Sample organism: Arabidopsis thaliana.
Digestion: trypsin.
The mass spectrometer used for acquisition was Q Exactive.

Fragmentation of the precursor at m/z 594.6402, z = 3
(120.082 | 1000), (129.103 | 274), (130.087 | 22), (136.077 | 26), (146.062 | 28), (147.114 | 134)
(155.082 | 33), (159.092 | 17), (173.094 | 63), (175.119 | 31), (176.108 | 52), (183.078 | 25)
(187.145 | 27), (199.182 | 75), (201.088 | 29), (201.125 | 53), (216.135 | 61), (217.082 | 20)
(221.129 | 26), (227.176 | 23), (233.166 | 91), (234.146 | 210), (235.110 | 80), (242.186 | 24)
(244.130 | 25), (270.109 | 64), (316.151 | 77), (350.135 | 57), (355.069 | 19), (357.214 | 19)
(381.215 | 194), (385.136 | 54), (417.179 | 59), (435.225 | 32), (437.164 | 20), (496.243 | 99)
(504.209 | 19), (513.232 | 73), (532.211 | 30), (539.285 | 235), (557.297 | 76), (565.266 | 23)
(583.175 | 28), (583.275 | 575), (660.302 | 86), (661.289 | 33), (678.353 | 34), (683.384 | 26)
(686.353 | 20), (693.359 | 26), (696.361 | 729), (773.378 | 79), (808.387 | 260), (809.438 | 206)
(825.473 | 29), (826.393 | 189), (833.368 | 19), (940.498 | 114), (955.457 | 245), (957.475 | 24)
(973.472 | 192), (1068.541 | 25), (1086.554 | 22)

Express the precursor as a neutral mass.
1780.899 Da, where the mass equals 3 times (m/z − 1.00728).

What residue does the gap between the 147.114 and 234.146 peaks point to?
The distance between the peaks is 87.032, which fits the residue mass of serine (S), 87.032.

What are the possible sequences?
EALKDPGDFLLSDFSK
Confidence: very high

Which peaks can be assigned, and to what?
immonium F 120.08
y1-H2O 129.10
y1-NH3 130.09
y1 147.11
internal PG 155.08
a2 173.09
b2-H2O 183.08
internal LL-CO 199.18
b2 201.09
internal LS 201.13
y2-H2O 216.14
internal LL 227.18
y2 234.15
internal FS 235.11
internal LK 242.19
internal KD 244.13
internal DPG 270.11
internal LSD 316.15
internal SDF 350.14
internal LKD 357.21
y3 381.22
internal DPGD 385.14
internal PGDF 417.18
y4 496.24
b5-H2O 539.29
b5 557.30
y5-H2O 565.27
y5 583.28
y6-H2O 678.35
b7-H2O 693.36
y6 696.36
b8-H2O 808.39
y7 809.44
b8 826.39
b9-H2O 955.46
b9 973.47
b10-H2O 1068.54
b10 1086.55